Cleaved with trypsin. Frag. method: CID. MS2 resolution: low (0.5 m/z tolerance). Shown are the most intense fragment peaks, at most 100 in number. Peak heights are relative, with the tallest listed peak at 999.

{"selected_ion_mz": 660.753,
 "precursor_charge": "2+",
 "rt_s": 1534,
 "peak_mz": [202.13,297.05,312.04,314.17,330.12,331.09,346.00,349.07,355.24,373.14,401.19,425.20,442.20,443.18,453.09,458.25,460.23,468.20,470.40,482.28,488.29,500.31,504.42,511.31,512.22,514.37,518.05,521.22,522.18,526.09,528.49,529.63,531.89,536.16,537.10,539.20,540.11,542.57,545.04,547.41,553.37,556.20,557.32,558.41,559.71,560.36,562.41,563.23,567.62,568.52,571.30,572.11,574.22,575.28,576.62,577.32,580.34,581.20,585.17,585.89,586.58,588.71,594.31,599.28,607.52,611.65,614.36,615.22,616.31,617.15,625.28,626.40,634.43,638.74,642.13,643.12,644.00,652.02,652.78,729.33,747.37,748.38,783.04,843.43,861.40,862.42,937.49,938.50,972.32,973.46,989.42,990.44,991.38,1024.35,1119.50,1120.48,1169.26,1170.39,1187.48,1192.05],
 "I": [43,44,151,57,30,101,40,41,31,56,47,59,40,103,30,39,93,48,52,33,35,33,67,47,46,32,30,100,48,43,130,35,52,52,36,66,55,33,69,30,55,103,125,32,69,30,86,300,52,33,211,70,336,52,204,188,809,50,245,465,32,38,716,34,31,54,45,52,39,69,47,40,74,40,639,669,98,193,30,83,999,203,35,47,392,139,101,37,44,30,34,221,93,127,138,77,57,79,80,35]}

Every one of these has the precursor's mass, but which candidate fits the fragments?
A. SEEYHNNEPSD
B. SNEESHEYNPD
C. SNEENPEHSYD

Candidate C. Matched ions (b and y): 5 for A, 12 for B and 17 for C.

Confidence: 99%
Peak identities: 202.13 (b2), 314.17 (b3-NH3), 331.09 (b3), 442.20 (b4-H2O), 443.18 (b4-NH3), 460.23 (b4), 521.22 (y4), 556.20 (b5-H2O), 557.32 (b5-NH3), 558.41 (b5-NH3 iso1), 574.22 (b5), 575.28 (b5 iso1), 594.31 (b10++), 652.02 (precursor-H2O++), 729.33 (y6-H2O), 747.37 (y6), 748.38 (y6 iso1), 843.43 (y7-H2O), 861.40 (y7), 862.42 (y7 iso1), 937.49 (b8), 938.50 (b8 iso1), 990.44 (y8), 991.38 (y8 iso1), 1024.35 (b9), 1119.50 (y9), 1120.48 (y9 iso1), 1187.48 (b10)